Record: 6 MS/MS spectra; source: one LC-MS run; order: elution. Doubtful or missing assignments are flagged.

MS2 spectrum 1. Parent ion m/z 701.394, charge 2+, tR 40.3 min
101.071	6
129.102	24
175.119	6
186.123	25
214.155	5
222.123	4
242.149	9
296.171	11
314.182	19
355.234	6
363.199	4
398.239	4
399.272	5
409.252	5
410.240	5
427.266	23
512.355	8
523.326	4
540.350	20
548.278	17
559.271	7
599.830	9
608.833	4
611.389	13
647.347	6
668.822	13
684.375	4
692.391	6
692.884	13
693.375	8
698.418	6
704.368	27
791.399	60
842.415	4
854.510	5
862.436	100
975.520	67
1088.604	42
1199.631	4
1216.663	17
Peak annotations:
y1+ +R	175.119
y3+ +TS	363.199
y5+ +GQ	548.278
y6+ +V	647.347
y7+ +G	704.368
y8+ +S	791.399
y9+ +A	862.436
y10+ +L	975.520
y11+ +L	1088.604
y12+ +Q	1216.663
y12++	608.833
b2+ +GK	186.123
b3+ +Q	314.182
b4+ +L	427.266
b5+ +L	540.350
b6+ +A	611.389
b7+ +S	698.418
b9+ +GV	854.510
y12-NH3+	1199.631
y12-H2O++	599.830
b3-H2O+	296.171
b4-H2O+	409.252
b4-NH3+	410.240
b5-NH3+	523.326
a4+	399.272
a5+	512.355
p-H2O++	692.391
p-NH3++	692.884
int QL-CO	214.155
int QL	242.149
int QLL	355.234
Q immonium	101.071
Proposed peptide: GKQLLASGVGQTSR (99%)
Formula: C58H104N20O20; Calculated mass: 1400.7736 Da; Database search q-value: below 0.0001; Order not shown by the fragments: G1-K2, G10-Q11, T12-S13

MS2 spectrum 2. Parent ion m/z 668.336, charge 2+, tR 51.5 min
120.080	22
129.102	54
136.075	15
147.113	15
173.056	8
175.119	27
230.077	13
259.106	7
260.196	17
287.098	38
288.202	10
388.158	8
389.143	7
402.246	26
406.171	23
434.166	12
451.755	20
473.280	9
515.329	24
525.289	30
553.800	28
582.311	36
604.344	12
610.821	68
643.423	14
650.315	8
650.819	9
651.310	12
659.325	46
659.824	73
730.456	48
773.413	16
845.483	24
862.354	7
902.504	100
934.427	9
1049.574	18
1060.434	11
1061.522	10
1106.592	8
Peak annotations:
y1+ +R	175.119
y2+ +I	288.202
y3+ +N	402.246
y4+ +I	515.329
y5+ +K	643.423
y6+ +S	730.456
y7+ +D	845.483
y8+ +G	902.504
y8++	451.755
y9+ +F	1049.574
y9++	525.289
y10+ +G	1106.592
y10++	553.800
y11++ +G	582.311
y12++ +G	610.821
b2+ +DG	173.056
b3+ +G	230.077
b4+ +G	287.098
b5+ +F	434.166
b10+	934.427
a4+	259.106
a5+	406.171
p-H2O++	659.325
p-NH3++	659.824
F immonium	120.080
Proposed peptide: DGGGFGDSKINIR (99%)
Formula: C56H90N18O20; Calculated mass: 1334.6579 Da; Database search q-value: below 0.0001; Order not shown by the fragments: none

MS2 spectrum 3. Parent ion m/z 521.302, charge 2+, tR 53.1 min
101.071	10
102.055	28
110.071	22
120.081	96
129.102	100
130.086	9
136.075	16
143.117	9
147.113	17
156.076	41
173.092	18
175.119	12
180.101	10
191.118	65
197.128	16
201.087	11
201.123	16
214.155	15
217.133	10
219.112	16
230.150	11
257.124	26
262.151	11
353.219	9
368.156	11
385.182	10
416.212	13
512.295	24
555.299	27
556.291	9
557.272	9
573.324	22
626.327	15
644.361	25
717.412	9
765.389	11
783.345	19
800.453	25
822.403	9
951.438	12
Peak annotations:
y1+ +K	147.113
y5+	573.324
y6+ +A	644.361
y8+ +GV	800.453
y1-H2O+	129.102
y1-NH3+	130.086
y5-NH3+	556.291
a1+	101.071
a2+	214.155
p-H2O++	512.295
E immonium	102.055
Proposed peptide: QLGVAPSLEK (90%)
Formula: C46H80N12O15; Calculated mass: 1040.5866 Da; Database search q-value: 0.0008; Protein's organism: Bacteroides intestinalis; Order not shown by the fragments: Q1-L2, G3-V4, P6-E9

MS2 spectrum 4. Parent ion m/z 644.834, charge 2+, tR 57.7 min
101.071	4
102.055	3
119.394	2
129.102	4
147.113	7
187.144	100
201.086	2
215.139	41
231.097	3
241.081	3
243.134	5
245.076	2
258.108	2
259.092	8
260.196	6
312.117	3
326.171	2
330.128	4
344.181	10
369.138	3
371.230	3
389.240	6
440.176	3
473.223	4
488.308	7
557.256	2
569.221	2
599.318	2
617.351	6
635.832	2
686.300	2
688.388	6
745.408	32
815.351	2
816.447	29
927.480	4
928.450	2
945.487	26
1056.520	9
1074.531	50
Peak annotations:
y1+ +K	147.113
y2+ +L	260.196
y3+ +E	389.240
y4+ +V	488.308
y5+ +E	617.351
y6+ +A	688.388
y7+ +G	745.408
y8+ +A	816.447
y9+ +E	945.487
y10+ +E	1074.531
b2+ +TL	215.139
b3+ +E	344.181
b4+ +E	473.223
y1-H2O+	129.102
y3-H2O+	371.230
y9-H2O+	927.480
y10-H2O+	1056.520
b3-H2O+	326.171
a2+	187.144
p-H2O++	635.832
int EA	201.086
int EE-CO	231.097
int EE-H2O	241.081
int LE	243.134
int EAG	258.108
int EE	259.092
int EEA-H2O	312.117
int EEA	330.128
E immonium	102.055
Proposed peptide: TLEEAGAEVELK (99%)
Formula: C55H93N13O22; Calculated mass: 1287.6558 Da; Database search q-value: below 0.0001; Order not shown by the fragments: T1-L2

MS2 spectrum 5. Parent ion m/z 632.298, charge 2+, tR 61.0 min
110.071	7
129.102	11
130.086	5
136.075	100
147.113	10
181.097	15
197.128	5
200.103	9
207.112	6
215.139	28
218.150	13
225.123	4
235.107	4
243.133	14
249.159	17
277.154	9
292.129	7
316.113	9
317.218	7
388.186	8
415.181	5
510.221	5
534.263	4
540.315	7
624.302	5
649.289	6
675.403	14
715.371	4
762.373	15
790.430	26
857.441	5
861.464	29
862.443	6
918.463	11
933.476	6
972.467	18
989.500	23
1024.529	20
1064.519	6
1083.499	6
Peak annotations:
y1+ +K	147.113
y7+	857.441
y8+ +D	972.467
b2+ +YQ	292.129
y1-H2O+	129.102
y1-NH3+	130.086
y9-NH3+	1083.499
Y immonium	136.075
Proposed peptide: YQDTGYFLEK (90%)
Formula: C59H82N12O19; Calculated mass: 1262.5819 Da; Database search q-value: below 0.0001; Order not shown by the fragments: Y1-Q2, T4-E9
Probably co-isolated: AQMAFIDTNPR (2+), giving b2+ 200.103, y6+ 715.371, y7+ 862.443, y8+ 933.476, y9+ 1064.519

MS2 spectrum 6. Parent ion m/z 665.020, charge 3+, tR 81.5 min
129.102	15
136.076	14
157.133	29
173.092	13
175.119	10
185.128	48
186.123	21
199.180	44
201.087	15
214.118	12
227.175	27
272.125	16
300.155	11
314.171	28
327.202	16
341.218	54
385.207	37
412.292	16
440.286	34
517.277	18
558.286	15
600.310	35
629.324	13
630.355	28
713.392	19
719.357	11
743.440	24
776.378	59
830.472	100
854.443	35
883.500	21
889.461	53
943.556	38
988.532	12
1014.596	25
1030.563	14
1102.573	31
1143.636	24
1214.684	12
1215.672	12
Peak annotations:
y14++	854.443
b2+ +AT	173.092
y1-H2O+	129.102
Y immonium	136.076
Proposed peptide: ATISEDYQNLKEIVLEK (60%)
Probably co-isolated: IAEAISLINEVR (2+), giving y1+ 175.119, b2+ 185.128, b3+ 314.171, b4+ 385.207, y5+ 630.355, y6+ 743.440, y7+ 830.472, y8+ 943.556, y9+ 1014.596, y10+ 1143.636

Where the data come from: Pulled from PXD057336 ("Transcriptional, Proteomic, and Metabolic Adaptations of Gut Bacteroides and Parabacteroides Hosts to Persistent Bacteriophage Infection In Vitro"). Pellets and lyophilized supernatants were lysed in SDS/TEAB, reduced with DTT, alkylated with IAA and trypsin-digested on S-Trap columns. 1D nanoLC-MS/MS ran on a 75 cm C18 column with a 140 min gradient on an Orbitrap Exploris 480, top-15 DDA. Digestion protease: trypsin. MS2 spectra: HCD, acquired on Orbitrap Exploris 480.